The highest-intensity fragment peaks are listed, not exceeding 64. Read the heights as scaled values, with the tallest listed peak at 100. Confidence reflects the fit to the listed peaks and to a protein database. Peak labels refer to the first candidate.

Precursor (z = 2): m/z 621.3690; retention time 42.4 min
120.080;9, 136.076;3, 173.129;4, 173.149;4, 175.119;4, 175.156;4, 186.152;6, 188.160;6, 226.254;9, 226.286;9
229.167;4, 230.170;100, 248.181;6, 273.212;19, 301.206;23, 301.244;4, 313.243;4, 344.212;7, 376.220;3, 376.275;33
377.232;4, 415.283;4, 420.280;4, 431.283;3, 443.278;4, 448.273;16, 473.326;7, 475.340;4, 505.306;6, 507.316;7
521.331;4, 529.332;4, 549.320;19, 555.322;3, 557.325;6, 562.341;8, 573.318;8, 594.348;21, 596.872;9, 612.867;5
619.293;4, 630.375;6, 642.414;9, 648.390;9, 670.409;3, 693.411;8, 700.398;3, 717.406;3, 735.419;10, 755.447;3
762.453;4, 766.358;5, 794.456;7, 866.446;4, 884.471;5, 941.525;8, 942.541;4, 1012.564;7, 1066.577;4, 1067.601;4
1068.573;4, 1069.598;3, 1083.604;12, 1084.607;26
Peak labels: 376.28 y1 +K[+229.1629], 507.32 y2 +M, 594.35 y3 +S, 693.41 y4 +V, 794.46 y5 +T, 941.53 y6 +F, 301.21 b1 +[+229.1629]-A, 448.27 b2 +F, 549.32 b3 +T, 648.39 b4 +V, 735.42 b5 +S, 866.45 b6 +M, 630.38 b4-H2O, 717.41 b5-H2O, 273.21 a1, 420.28 a2, 521.33 a3, 120.08 immonium F, 230.17 cleaved tag
Best match: [+229.1629]-AFTVSMK[+229.1629] (prob. 99%)
Modified residues: a TMT 6/10/11-plex tag on the N-terminus and a TMT 6/10/11-plex tag on K7; Chemical formula: C51[13C]8H98N10[15N]2O14S; Precursor error: -1.7 ppm; Share of listed intensity explained: 55%; Backbone bonds with an ion: 6 of 6; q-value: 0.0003; Protein's organism: Homo sapiens

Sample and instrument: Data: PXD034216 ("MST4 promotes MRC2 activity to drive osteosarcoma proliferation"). Source species: Homo sapiens. Proteins were subjected to digestion with trypsin. Precursors were fragmented using HCD; instrument: Orbitrap Fusion.